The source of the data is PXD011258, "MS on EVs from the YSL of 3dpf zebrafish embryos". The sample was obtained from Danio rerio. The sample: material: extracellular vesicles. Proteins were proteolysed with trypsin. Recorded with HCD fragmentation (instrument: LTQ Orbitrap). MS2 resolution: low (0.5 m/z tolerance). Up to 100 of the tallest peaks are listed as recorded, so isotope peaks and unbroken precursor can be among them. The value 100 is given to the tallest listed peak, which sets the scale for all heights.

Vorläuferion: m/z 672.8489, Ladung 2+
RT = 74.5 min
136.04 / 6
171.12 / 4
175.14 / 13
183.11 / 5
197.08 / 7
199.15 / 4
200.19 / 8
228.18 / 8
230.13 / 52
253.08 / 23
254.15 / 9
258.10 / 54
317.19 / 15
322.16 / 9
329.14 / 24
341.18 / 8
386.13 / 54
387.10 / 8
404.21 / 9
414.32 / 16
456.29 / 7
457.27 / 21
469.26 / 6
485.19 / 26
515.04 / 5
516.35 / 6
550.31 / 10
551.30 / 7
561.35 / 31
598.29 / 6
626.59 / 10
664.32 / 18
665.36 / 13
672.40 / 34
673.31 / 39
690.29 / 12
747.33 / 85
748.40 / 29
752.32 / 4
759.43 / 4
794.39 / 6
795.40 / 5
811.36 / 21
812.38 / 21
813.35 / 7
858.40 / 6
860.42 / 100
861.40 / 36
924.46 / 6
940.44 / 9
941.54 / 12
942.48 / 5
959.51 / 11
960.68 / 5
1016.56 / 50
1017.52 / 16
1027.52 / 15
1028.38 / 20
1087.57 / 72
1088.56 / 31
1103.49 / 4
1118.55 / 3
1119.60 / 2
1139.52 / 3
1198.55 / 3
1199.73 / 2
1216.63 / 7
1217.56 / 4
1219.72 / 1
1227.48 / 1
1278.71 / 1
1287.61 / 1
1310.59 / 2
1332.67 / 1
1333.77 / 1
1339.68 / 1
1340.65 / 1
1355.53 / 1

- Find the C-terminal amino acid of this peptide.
  R (arginine).

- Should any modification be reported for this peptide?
  Yes, report carbamidomethylation on the N-terminus.

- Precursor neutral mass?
  The m/z less the proton mass (1.00728), all multiplied by 2, is 1343.683 Da.

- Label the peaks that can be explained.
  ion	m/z
y1+ +R	175.14
y3+ +AA	317.19
y4+ +P	414.32
y5+ +F	561.35
y6+ +E	690.29
y7+ +G	747.33
y8+ +L	860.42
y9+ +V	959.51
y10+ +G	1016.56
y11+ +A	1087.57
y12+ +E	1216.63
b2+ +[+57.0215]-AE	258.10
b3+ +A	329.14
b4+ +G	386.13
b5+ +V	485.19
b6+ +L	598.29
b10+	1028.38
y2-H2O+	228.18
y9-H2O+	941.54
y12-H2O+	1198.55
a2+	230.13
a5+	457.27
b4+ isotope	387.10
y7+ isotope	748.40
y8+ isotope	861.40
y9+ isotope	960.68
y10+ isotope	1017.52
y11+ isotope	1088.56
y12-H2O+ isotope	1199.73
y12+ isotope	1217.56

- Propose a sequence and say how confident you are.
  1. [+57.0215]-AEAGVLGEFPAAR	85%

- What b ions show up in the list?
  b2, b3, b4, b5, b6 and b10.

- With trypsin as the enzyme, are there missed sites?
  No site was missed.

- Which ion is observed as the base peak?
  m/z 860.42, ion y8+, the last 8 residues (LGEFPAAR), charge 1+.

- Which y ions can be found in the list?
  y1, y3, y4, y5, y6, y7, y8, y9, y10, y11 and y12.